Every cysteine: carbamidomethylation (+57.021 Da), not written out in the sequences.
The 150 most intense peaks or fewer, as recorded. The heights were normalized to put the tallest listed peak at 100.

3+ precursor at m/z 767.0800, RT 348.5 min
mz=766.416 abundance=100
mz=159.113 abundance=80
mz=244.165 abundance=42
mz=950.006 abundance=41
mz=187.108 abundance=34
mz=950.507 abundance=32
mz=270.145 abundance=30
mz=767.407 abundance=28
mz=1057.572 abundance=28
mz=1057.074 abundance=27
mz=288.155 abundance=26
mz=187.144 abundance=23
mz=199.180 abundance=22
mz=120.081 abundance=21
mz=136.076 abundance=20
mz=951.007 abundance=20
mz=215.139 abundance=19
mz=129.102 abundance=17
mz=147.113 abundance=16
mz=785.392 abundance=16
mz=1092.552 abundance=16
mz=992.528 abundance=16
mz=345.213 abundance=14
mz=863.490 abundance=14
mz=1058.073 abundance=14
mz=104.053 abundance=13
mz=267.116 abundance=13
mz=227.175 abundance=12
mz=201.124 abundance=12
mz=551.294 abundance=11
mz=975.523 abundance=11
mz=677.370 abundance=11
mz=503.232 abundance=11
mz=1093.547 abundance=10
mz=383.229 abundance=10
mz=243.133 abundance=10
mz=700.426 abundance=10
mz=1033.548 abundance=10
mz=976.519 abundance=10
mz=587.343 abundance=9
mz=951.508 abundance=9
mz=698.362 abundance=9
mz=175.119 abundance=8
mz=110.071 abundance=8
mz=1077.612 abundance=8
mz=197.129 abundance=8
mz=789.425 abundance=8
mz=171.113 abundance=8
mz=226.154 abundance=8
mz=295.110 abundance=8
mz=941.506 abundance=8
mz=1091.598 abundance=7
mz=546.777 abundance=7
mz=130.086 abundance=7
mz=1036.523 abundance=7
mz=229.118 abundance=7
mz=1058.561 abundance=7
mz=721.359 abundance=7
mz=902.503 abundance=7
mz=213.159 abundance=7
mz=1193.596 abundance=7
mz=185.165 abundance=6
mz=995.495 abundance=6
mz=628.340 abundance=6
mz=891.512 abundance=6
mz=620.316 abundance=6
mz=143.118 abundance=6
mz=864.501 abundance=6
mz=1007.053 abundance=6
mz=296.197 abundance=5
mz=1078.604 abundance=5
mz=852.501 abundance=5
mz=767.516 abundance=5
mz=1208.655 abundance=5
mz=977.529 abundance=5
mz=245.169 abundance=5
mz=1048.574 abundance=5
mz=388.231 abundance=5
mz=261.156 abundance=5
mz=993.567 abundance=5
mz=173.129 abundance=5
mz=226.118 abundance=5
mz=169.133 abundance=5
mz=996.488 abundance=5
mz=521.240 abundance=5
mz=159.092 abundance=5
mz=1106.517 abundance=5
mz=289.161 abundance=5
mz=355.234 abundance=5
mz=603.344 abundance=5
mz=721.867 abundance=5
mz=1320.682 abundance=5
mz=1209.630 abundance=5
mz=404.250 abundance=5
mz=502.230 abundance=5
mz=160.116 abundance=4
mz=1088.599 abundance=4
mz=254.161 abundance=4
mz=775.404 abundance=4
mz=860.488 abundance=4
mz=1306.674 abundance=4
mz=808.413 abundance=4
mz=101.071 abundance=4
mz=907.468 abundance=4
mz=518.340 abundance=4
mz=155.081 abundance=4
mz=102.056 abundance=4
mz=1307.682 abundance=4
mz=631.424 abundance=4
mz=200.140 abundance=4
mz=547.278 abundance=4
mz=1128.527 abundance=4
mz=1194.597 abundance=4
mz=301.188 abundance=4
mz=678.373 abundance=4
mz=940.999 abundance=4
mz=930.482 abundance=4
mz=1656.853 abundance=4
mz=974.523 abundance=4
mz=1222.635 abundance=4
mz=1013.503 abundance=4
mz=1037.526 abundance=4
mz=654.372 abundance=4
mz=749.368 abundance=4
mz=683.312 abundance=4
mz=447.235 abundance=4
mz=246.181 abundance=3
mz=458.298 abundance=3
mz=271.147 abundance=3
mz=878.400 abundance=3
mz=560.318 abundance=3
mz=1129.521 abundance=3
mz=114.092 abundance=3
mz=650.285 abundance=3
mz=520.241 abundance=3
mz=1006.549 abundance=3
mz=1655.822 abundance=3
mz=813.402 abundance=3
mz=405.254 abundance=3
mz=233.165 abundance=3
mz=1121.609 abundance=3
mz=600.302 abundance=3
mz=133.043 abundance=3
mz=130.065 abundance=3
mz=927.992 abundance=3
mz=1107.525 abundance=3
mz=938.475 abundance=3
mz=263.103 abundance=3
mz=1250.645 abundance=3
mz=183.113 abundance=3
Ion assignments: 147.113 y1; 244.165 y2; 345.213 y3; 458.298 y4; 587.343 y5; 700.426 y6; 863.490 y7; 992.528 y8; 1091.598 y9; 1222.635 y10; 950.006 y16^2; 1006.549 y17^2; 1057.074 y18^2; 187.108 b2; 288.155 b3; 852.501 b8; 1077.612 b10; 1208.655 b11; 129.102 y1-H2O; 130.086 y1-NH3; 226.154 y2-H2O; 974.523 y8-H2O; 940.999 y16-H2O^2; 270.145 b3-H2O; 383.229 b4-H2O; 159.113 a2; 173.129 int. VT-CO; 183.113 int. VT-H2O; 187.144 int. TI-CO; 197.129 int. TI-H2O; 201.124 int. VT; 215.139 int. TI; 226.118 int. PQ; 229.118 int. VE; 243.133 int. IE; 254.161 int. PR; 677.370 int. PRPTPQ; 101.071 imm. Q; 102.056 imm. E; 104.053 imm. M; 136.076 imm. Y; 160.116 a2 13C; 245.169 y2 13C; 271.147 b3-H2O 13C; 289.161 b3 13C; 678.373 int. PRPTPQ 13C; 864.501 y7 13C; 941.506 y16-H2O^2 13C; 950.507 y16^2 13C; 951.007 y16^2 13C2; 951.508 y16^2 13C3; 1007.053 y17^2 13C; 1057.572 y18^2 13C; 1058.073 y18^2 13C2
Rank 1: SVTIPRPTPQMVEYIELTPK (high, 90%)
Modifications: none
Error: -4.9 ppm
Bond coverage: 14 of 19
Source protein: Spermatogenesis-associated protein 31H1 (SPATA31H1, Q68DN1)
Organism: Homo sapiens
Residues whose order the peaks leave open: S1-V2, P5-T8, P9-Q10

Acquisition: Sample source (organism): Homo sapiens. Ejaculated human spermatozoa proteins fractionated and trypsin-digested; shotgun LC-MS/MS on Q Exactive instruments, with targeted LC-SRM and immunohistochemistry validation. Recorded for this sample: material: ejaculated spermatozoa. Digestion was done with trypsin. Fragmented by HCD.